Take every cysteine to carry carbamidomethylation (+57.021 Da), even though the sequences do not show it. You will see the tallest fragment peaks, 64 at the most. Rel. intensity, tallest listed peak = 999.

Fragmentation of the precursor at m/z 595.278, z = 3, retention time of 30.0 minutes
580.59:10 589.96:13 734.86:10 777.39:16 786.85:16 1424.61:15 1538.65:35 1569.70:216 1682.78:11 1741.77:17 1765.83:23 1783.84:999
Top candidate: unknown

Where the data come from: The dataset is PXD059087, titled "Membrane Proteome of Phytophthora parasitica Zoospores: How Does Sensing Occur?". The analysed material came from Phytophthora nicotianae. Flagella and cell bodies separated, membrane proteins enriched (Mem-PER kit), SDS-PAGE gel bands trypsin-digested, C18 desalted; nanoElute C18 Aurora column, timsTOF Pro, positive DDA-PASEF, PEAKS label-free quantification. Sample conditions: material: zoospore flagella membrane fraction; time: zoospore stage; medium: V8 liquid medium, then 2% water agar for 7 days, zoospores released in water; extract: membrane-enriched (Mem-PER), SDS-PAGE gel band in-gel tryptic digest. Cleavage enzyme: trypsin. Acquired on timsTOF Pro.